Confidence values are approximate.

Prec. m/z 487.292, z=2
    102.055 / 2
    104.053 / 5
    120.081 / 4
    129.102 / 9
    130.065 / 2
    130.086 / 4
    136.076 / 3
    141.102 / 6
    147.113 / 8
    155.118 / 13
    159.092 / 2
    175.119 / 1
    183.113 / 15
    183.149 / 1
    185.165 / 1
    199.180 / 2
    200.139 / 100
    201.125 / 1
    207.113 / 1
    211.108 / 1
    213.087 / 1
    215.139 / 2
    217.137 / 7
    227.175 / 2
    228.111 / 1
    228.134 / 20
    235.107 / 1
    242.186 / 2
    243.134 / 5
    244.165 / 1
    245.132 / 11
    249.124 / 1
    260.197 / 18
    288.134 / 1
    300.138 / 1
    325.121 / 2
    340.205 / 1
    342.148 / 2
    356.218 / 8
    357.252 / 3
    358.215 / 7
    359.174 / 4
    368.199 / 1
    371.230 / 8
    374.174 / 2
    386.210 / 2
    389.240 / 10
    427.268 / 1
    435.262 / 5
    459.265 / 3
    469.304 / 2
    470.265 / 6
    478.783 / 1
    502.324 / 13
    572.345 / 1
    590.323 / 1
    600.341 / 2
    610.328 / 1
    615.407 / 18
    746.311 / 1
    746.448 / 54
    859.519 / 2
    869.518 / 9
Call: NIMLIELK
How sure: 99%
Runners-up: none
Monoisotopic mass: 972.5678 Da
Explained peaks: y1 +K = 147.113 | y2 +L = 260.197 | y3 +E = 389.240 | y4 +I = 502.324 | y5 +L = 615.407 | y6 +M = 746.448 | b2 +NI = 228.134 | b3 +M = 359.174 | y1-18 = 129.102 | y1-17 = 130.086 | y2-18 = 242.186 | y3-18 = 371.230 | b2-17 = 211.108 | b3-17 = 342.148 | a2 = 200.139 | prec-17(2+) = 478.783 | int(LI-28) = 199.180 | int(IE-28) = 215.139 | int(IM-28) = 217.137 | int(LI) = 227.175 | int(IE) = 243.134 | int(IM) = 245.132 | int(LIE) = 356.218 | int(IML) = 358.215 | int(LIEL) = 469.304 | E immonium = 102.055 | M immonium = 104.053

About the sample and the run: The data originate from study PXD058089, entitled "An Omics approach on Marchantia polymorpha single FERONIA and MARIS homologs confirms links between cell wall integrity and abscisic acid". Sampled organism(s): Marchantia polymorpha. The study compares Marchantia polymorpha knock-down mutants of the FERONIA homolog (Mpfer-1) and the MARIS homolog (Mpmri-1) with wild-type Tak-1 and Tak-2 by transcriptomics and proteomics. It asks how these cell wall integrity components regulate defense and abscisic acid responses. Recorded for this sample: run type: fraction series; material: thallus with rhizoids; pooled conditions: Tak-1, Tak-2, Mpfer-1, Mpmri-1; extract: strong cation exchange fractionation; fraction: SCX fraction 8. Digestion of the proteins employed trypsin. Fragment spectra were generated by HCD and measured on Q Exactive Plus.